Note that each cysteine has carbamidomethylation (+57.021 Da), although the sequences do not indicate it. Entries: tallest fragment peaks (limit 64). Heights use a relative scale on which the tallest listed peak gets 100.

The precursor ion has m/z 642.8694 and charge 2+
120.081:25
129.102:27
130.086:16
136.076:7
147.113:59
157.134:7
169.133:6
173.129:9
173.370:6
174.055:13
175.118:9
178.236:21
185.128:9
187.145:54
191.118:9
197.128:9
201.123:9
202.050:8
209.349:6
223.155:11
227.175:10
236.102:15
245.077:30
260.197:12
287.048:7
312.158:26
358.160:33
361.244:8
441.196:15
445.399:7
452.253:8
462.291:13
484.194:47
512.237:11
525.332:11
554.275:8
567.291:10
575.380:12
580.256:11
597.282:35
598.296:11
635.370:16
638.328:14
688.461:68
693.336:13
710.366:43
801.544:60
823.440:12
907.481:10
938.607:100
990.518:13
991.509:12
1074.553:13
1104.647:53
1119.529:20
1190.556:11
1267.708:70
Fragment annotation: y1 +K 147.113 | y2 +L 260.197 | y3 +T 361.244 | y4 +T 462.291 | y5 +L 575.380 | y6 +I 688.461 | y7 +I 801.544 | y8 +H 938.607 | b3 +W(+31.99)QH 484.194 | b4 +I 597.282 | b5 +I 710.366 | b6 +L 823.440 | y1-H2O 129.102 | y1-NH3 130.086 | b4-NH3 580.256 | b5-NH3 693.336 | II internal 227.175
First choice: W(+31.99)QHIILTTLK, 90%
Chemical formula: C60H97N15O16
Calculated monoisotopic mass: 1283.7238 Da
Precursor error: +0.4 ppm
Matched intensity: 46%
Cleavages seen: 8 of 9
Protein: leucine--tRNA ligase (LOC113508534, A0A7E5X4Q3)
Position in protein: 946-955
Taxon: Trichoplusia ni

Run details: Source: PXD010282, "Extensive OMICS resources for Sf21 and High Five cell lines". Organisms in this study: Spodoptera frugiperda and Trichoplusia ni. Sample details: strain: High Five; material: cells; extract: tryptic peptides, high pH reversed-phase prefractionated; method: MaxQuant Andromeda peak list, HCD FTMS. Enzyme used for proteolysis: trypsin. Charge deconvolution was applied to those fragments whose charge was readable.